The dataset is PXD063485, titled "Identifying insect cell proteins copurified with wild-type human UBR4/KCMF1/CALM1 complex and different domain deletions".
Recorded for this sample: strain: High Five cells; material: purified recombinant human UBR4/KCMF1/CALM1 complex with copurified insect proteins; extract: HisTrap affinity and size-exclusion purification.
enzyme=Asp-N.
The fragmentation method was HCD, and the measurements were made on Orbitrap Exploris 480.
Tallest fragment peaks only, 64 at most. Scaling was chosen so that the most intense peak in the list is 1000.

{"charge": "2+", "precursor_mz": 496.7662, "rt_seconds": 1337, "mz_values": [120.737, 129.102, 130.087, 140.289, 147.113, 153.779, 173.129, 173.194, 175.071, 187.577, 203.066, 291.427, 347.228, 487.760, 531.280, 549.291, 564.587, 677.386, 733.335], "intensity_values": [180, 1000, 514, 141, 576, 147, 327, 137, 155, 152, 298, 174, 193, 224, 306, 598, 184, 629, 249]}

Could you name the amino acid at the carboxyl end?
Lysine, i.e. K.

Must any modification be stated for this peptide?
None.

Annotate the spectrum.
ion	m/z
y1 +K	147.113
y3 +SI	347.228
y5 +SD	549.291
y6 +K	677.386
b2 +DS	203.066
b5 +LKS	531.280
b7 +DS	733.335
y1-18	129.102
y1-17	130.087
a2	175.071
precursor-18^2	487.760

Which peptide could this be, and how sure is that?
DSLKSDSIK
Certainty: confident, 99%

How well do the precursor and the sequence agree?
The calculated value is m/z 496.7666, and the resulting error is -0.7 ppm.